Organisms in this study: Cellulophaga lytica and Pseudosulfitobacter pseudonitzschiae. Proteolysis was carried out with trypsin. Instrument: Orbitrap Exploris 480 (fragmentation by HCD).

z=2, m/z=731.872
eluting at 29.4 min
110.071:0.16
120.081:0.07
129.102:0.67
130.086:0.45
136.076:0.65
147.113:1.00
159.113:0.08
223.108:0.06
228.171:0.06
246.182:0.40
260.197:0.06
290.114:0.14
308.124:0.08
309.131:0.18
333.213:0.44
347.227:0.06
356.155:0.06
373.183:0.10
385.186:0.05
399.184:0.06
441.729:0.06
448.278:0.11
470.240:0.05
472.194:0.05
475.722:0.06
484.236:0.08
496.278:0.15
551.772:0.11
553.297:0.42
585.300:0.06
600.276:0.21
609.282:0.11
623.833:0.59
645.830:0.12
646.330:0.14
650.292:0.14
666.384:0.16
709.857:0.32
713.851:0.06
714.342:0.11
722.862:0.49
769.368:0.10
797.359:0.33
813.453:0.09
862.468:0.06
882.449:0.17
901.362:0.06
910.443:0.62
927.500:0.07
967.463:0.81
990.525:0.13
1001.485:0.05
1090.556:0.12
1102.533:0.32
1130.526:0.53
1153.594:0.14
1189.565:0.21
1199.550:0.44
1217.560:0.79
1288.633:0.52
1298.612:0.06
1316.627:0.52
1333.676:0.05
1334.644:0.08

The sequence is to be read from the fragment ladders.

The precursor's neutral mass is 1461.729 Da, given m/z 731.872 and charge 2+.

y series, read from the C-terminus, beginning at water plus a proton (19.018):
y1 147.113: +128.095 = K
y2 246.182: +99.069 = V
y3 333.213: +87.031 = S
y4 496.278: +163.065 = Y
y5 553.297: +57.019 = G
y6 666.384: +113.087 = L/I
y7 813.453: +147.069 = F
y8 927.500: +114.047 = N
y9 1090.556: +163.056 = Y
Delta (MH+ - last y): 372.18 = a stretch of undetermined residues

b ions, from the N-terminus, starting at a proton (1.007):
b(n) 373.183: +372.176 = perhaps W + W
b(n) 650.292: +277.109 = possibly N + Y
b(n) 797.359: +147.067 = F
b(n) 910.443: +113.084 = L/I
b(n) 967.463: +57.020 = G
b(n) 1130.526: +163.063 = Y
b(n) 1217.560: +87.034 = S
b(n) 1316.627: +99.067 = V
From the end of the b ladder to the whole peptide (MH+, less water): 128.10 = K

Result: (372.176 Da)YNFLGYSVK, incomplete where a mass is shown. I and L are not distinguished.

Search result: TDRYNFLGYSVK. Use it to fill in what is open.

Gap 372.176 -> TDR (372.176)
Its calculated mass is 1461.725 Da, and the precursor gives 1461.729.

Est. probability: 0.99
Peak assignments:
mz,ion
147.113,y1
246.182,y2
333.213,y3
496.278,y4
553.297,y5
666.384,y6
813.453,y7
927.500,y8
1090.556,y9
623.833,y10 2+
373.183,b3
650.292,b5
797.359,b6
399.184,b6 2+
910.443,b7
967.463,b8
484.236,b8 2+
1130.526,b9
1217.560,b10
609.282,b10 2+
1316.627,b11
129.102,y1-H2O
130.086,y1-NH3
228.171,y2-H2O
356.155,b3-NH3
475.722,b8-NH3 2+
1199.550,b10-H2O
600.276,b10-H2O 2+
1298.612,b11-H2O
769.368,a6
882.449,a7
1102.533,a9
1189.565,a10
1288.633,a11
722.862,precursor-H2O 2+
290.114,internal-GYS-H2O
308.124,internal-GYS
120.081,Imm-F
136.076,Imm-Y
Apparently also in the isolation window: GNHYQDWITSIK, 2+, precursor 731.36. Ions: y2 260.197, b3 309.131, y3 347.227, y4 448.278, b4 472.194, y7 862.468, b7 901.362, y8 990.525, y9 1153.594